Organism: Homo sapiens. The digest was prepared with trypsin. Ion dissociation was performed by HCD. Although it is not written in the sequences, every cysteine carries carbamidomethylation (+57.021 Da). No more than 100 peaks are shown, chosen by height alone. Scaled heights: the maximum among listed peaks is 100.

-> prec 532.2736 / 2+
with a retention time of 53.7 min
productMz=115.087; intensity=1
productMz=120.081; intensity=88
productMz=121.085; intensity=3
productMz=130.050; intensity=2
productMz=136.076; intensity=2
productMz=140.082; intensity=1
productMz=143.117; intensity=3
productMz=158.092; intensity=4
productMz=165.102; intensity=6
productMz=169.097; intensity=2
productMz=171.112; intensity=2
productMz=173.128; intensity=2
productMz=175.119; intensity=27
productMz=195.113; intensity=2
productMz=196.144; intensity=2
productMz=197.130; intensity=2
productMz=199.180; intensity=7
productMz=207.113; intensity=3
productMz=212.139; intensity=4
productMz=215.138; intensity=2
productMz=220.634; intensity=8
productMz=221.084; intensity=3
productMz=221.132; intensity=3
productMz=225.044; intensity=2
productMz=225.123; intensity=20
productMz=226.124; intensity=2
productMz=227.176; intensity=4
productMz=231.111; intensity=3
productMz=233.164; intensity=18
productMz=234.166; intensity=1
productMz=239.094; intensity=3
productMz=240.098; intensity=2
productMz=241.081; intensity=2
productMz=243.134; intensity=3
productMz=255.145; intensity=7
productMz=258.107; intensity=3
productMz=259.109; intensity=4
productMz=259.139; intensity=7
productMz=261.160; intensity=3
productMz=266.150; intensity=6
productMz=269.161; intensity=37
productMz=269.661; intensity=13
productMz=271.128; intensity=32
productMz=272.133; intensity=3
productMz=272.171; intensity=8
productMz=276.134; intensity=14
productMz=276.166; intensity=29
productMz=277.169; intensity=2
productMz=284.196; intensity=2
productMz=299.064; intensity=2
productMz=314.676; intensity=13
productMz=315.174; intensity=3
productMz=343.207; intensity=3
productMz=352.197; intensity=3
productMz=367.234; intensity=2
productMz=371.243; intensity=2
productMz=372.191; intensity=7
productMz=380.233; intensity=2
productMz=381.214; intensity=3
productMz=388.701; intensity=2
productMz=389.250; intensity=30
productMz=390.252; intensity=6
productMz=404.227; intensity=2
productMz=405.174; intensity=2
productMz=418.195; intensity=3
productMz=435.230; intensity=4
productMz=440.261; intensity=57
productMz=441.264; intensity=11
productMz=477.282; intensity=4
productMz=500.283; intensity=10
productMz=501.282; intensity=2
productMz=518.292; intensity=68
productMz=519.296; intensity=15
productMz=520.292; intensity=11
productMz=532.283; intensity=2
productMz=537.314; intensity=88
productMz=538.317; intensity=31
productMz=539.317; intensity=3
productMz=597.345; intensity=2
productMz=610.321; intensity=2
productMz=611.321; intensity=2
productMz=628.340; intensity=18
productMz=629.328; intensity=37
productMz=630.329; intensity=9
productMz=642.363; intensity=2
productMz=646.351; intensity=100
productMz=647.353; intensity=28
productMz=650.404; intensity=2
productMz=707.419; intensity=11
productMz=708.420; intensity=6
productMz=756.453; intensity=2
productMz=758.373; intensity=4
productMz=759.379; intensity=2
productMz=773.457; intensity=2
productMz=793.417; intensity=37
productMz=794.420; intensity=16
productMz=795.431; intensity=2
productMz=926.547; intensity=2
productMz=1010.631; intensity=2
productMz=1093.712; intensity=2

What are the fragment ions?
| m/z | ion |
|---|---|
| 646.351 | y5 |
| 120.081 | Imm-F |
| 518.292 | y4 |
| 793.417 | y6 |
| 629.328 | y5-NH3 |
| 271.128 | b2 |
| 389.250 | y3 |
| 276.166 | y2 |
| 647.353 | y5 isotope |
| 175.119 | y1 |
| 628.340 | y5-H2O |
| 233.164 | int LF-CO |
| 794.420 | y6 isotope |
| 519.296 | y4 isotope |
| 276.134 | int FQ |
| 314.676 | y5-H2O++ |
| 500.283 | y4-H2O |
| 630.329 | y5-NH3 isotope |
| 259.139 | y2-NH3 |
| 390.252 | y3 isotope |
| 158.092 | y1-NH3 |
| 121.085 | Imm-F isotope |
| 418.195 | b3 |
| 315.174 | y5-H2O++ isotope |
| 243.134 | a2 |
| 261.160 | int LF |
| 258.107 | int QE |
| 272.133 | b2 isotope |
| 501.282 | y4-H2O isotope |
| 388.701 | y6-NH3++ |
| 240.098 | int QE-H2O |
| 405.174 | int FQE |
| 197.130 | int LT-H2O |
| 277.169 | y2 isotope |
| 130.050 | a1 |
| 215.138 | int LT |
| 371.243 | y3-H2O |
| 234.166 | int LF-CO isotope |

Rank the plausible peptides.
(ac)-DLFQELTR
Conf.: 0.99

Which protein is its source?
G protein-coupled receptor kinase 6 (GRK6, P43250), residues 140 to 147.

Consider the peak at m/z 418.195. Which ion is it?
m/z 418.195: b3, the first 3 residues (DLF), charge 1+.

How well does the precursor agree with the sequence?
With a calculated m/z of 532.2746, the error comes to -1.8 ppm.

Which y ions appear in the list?
y1, y2, y3, y4, y5 and y6.